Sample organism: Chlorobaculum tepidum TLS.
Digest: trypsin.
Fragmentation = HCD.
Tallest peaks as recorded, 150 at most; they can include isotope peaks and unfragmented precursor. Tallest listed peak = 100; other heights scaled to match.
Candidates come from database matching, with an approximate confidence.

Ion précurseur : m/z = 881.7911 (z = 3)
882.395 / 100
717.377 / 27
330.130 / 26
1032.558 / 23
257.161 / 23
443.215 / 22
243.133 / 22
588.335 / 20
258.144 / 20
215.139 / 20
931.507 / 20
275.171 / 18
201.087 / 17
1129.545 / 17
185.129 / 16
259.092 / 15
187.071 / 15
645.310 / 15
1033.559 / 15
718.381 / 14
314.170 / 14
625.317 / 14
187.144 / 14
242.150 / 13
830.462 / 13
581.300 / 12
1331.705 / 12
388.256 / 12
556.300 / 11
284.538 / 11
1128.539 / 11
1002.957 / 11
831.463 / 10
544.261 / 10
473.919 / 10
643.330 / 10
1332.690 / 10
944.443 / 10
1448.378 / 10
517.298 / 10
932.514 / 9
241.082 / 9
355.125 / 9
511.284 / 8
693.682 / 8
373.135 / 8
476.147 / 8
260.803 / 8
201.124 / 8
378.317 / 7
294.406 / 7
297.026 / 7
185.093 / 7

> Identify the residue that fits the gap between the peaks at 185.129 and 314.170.
The residue matching the gap of 129.041 is glutamate (E), residue mass 129.043.

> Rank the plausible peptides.
LAEELSLEENLAGELTTIEAEIQK
Confidence: firm

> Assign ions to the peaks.
185.13: b2
187.07: internal-GE
187.14: internal-LT-CO
201.09: internal-AE
201.12: internal-LS
215.14: internal-LT
241.08: internal-EE-H2O
242.15: internal-IQ
243.13: internal-EL
257.16: y2-H2O
258.14: y2-NH3
259.09: internal-EE
275.17: y2
314.17: b3
330.13: internal-AEE
355.13: internal-EEN-H2O
373.14: internal-EEN
388.26: y3
443.22: b4
517.30: y4
556.30: b5
588.34: y5
625.32: b6-H2O
643.33: b6
717.38: y6
718.38: y6 iso1
830.46: y7
831.46: y7 iso1
931.51: y8
932.51: y8 iso1
1032.56: y9
1033.56: y9 iso1
1128.54: b10
1331.71: y12

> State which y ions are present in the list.
y2, y3, y4, y5, y6, y7, y8, y9 and y12.

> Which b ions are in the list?
b2, b3, b4, b5, b6 and b10.

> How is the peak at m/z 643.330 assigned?
The ion b6 accounts for m/z 643.330: the first 6 residues (LAEELS), charge 1+.